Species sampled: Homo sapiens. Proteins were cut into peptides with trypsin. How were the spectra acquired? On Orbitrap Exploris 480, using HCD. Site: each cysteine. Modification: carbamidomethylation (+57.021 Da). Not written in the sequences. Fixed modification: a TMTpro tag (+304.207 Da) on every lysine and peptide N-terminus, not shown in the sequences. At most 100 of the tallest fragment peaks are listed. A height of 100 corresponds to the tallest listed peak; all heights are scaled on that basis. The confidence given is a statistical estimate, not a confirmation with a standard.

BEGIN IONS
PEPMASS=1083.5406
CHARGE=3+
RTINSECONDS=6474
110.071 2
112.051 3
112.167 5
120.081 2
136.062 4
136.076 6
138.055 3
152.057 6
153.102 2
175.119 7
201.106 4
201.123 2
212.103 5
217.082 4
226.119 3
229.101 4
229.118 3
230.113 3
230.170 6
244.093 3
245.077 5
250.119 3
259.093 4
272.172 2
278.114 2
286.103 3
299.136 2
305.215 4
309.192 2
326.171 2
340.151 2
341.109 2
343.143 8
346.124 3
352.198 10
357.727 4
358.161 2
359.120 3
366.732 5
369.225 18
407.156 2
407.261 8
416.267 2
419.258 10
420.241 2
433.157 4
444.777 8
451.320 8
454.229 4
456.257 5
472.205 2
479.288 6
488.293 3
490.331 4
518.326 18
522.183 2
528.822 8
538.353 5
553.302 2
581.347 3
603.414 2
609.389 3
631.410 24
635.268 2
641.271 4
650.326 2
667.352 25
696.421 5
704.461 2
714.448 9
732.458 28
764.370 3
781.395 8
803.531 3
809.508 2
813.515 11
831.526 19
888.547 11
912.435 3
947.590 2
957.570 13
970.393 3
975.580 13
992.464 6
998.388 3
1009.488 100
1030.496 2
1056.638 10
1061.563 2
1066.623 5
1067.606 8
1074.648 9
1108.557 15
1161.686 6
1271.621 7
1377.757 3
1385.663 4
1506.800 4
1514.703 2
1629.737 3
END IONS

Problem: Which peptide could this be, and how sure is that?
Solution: NVLTVGSVSSEELDENYVPMNPNSPPR
Confidence: almost certain

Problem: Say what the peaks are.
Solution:
m/z 136.08: imm. Y
m/z 175.12: y1
m/z 201.11: int(PM-CO)
m/z 201.12: int(TV)
m/z 212.10: int(NP)
m/z 217.08: int(SE)
m/z 229.10: int(PM)
m/z 229.12: int(LD)
m/z 244.09: int(EN)
m/z 245.08: int(DE)
m/z 250.12: int(NY-CO)
m/z 259.09: int(EE)
m/z 272.17: y2
m/z 278.11: int(NY)
m/z 299.14: int(PNS)
m/z 305.22: whole tag
m/z 340.15: int(ELD-H2O)
m/z 341.11: int(DEN-H2O)
m/z 343.14: int(PMN)
m/z 346.12: int(SEE)
m/z 352.20: y3-NH3
m/z 358.16: int(ELD)
m/z 359.12: int(DEN)
m/z 369.23: y3
m/z 407.16: int(ENY)
m/z 419.26: b1
m/z 433.16: int(SSEE)
m/z 456.26: y4
m/z 472.21: int(LDEN)
m/z 490.33: a2
m/z 518.33: b2
m/z 522.18: int(DENY)
m/z 603.41: a3
m/z 631.41: b3
m/z 641.27: int(PMNPNS)
m/z 650.33: y6-NH3
m/z 667.35: y6
m/z 704.46: a4
m/z 714.45: b4-H2O
m/z 732.46: b4
m/z 764.37: y7-NH3
m/z 781.40: y7
m/z 803.53: a5
m/z 813.52: b5-H2O
m/z 831.53: b5
m/z 888.55: b6
m/z 912.44: y8
m/z 947.59: a7
m/z 957.57: b7-H2O
m/z 975.58: b7
m/z 992.46: y9-NH3
m/z 1009.49: y9
m/z 1056.64: b8-H2O
m/z 1074.65: b8
m/z 1108.56: y10
m/z 1161.69: b9
m/z 1271.62: y11
m/z 1377.76: b11
m/z 1385.66: y12
m/z 1506.80: b12
m/z 1514.70: y13
m/z 1629.74: y14

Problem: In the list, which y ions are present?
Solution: y1, y2, y3, y4, y6, y7, y8, y9, y10, y11, y12, y13 and y14.